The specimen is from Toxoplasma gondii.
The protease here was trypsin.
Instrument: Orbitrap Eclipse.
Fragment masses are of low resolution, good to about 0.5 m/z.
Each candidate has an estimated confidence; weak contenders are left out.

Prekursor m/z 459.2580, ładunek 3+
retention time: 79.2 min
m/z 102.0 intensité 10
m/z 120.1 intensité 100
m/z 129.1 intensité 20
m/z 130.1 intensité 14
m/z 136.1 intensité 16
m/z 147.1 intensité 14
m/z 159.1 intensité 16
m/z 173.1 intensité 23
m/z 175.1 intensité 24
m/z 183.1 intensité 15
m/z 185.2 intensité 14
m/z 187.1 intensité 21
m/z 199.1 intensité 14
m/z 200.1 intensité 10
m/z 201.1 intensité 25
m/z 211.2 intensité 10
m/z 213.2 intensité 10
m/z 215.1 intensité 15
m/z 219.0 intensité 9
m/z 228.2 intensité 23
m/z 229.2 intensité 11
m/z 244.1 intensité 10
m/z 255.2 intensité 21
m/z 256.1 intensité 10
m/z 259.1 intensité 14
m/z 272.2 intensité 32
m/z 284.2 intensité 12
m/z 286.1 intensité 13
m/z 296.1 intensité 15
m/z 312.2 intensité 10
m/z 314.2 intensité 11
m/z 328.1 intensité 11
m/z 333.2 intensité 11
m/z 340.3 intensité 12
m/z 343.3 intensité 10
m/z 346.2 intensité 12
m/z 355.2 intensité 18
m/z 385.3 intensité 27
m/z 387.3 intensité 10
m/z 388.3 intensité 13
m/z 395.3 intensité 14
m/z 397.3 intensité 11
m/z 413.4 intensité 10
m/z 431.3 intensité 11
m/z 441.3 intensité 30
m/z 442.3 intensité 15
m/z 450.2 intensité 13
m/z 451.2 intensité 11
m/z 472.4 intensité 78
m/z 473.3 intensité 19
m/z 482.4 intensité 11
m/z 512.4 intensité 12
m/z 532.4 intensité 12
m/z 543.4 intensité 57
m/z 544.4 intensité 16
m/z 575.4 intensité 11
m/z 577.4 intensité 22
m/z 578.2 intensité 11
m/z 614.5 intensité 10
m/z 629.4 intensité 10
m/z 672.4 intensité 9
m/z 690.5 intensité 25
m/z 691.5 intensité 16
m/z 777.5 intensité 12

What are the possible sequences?
LTVADVSFASLPR
Reliability: very strong

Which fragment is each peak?
120.1 imm(F), 175.1 y1, 215.1 b2, 255.2 y2-NH3, 272.2 y2, 314.2 b3, 385.3 y3 or b4, 472.4 y4, 473.3 y4 isotope, 543.4 y5, 544.4 y5 isotope, 690.5 y6, 777.5 y7

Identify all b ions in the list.
b2 and b3.

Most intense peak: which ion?
For m/z 120.1, the assignment is imm(F): the immonium ion of phenylalanine.

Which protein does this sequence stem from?
Uncharacterized protein (TGME49_314265, S8G2Q6), residues 720 to 732.